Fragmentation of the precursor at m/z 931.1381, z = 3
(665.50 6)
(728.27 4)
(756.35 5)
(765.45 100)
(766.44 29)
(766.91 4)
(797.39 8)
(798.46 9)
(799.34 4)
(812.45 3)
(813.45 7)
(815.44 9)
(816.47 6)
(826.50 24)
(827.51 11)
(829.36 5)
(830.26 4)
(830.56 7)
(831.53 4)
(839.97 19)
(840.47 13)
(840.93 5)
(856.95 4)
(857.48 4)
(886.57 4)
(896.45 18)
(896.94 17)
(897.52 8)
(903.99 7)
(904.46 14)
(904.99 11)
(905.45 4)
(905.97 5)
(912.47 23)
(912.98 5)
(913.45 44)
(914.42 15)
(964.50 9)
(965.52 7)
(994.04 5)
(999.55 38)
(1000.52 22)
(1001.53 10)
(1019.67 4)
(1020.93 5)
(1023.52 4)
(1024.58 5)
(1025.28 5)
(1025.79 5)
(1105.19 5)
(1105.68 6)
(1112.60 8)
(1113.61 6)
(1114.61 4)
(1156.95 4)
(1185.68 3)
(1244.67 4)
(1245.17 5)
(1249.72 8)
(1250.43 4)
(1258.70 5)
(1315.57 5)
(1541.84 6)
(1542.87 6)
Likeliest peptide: [+304.2054]-EQQ[+0.9840]NAFYEILHLPNLNEEQR with an M+1 precursor [30%]; or [+304.2054]-EQQN[+0.9840]AFYEILHLPNLN[+0.9840]EEQR [5%]; or [+304.2054]-EQQN[+0.9840]AFYEILHLPNLNEEQ[+0.9840]R [5%]; or anything else [60%]
Neutral mass: 2790.392 Da (M+1 peak)
Assignments, taking the likeliest candidate: 839.97 is b11(2+), 896.45 is b12(2+), 999.55 is y8, 1000.52 is y8 isotope, 1023.52 is b6, 1112.60 is y9, 1113.61 is y9 isotope, 1244.67 is b18(2+), 1249.72 is y10, 1315.57 is b8, 1541.84 is b10, 1542.87 is b10 isotope

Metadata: The sample analysed here came from Mus musculus. Experimental condition: strain: Ht22; material: cells; extract: PI3K p85 immunoprecipitate; mixed channels: astrocyte conditioned media x3, cell-free media x3, blocking-peptide negative control. Proteins were subjected to digestion with trypsin. Fragmentation: CID; instrument: Orbitrap Fusion. Fragment m/z values are accurate only to about 0.5.